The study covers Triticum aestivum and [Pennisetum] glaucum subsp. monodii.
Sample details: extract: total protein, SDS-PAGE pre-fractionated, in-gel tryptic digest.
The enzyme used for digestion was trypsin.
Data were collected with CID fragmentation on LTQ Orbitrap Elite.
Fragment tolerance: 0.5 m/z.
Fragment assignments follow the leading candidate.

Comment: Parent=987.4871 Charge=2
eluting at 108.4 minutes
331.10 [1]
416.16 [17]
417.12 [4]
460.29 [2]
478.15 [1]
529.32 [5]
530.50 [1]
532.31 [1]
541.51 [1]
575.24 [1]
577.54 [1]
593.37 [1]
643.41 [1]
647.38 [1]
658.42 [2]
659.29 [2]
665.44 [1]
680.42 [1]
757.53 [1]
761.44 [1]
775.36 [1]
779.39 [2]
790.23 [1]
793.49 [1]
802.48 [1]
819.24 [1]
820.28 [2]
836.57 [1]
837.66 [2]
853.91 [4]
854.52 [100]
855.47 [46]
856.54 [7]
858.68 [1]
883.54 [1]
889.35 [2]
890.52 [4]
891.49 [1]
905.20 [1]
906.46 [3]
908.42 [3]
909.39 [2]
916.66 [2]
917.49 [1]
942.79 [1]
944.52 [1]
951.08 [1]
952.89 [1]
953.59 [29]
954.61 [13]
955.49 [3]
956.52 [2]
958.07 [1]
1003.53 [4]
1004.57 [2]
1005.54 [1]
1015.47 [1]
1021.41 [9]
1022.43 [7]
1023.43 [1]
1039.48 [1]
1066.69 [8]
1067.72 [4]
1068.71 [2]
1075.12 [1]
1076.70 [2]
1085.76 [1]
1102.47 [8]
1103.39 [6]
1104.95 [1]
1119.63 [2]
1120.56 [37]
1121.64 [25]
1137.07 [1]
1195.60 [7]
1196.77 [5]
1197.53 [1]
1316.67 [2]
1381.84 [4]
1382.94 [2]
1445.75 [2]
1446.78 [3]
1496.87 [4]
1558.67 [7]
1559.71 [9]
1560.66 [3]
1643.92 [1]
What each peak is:
416.16: y4
417.12: y4 13C
460.29: b5-H2O
529.32: y5
530.50: y5 13C
854.52: y8
855.47: y8 13C
890.52: b8-H2O
891.49: b8-H2O 13C
908.42: b8
953.59: y9
954.61: y9 13C
1003.53: b9-H2O
1004.57: b9-H2O 13C
1021.41: b9
1022.43: b9 13C
1066.69: y10
1067.72: y10 13C
1102.47: b10-H2O
1103.39: b10-H2O 13C
1120.56: b10
1121.64: b10 13C
1195.60: y11
1196.77: y11 13C
1381.84: y12
1382.94: y12 13C
1496.87: y13
1558.67: b14
1559.71: b14 13C
Best hit: DSGAFDWEIVPVEIPSGR
Probability correct: 99%
Also possible: none found
Calculated mass: 1972.9531 Da
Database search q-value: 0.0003
Precursor neutral mass: 1972.960 Da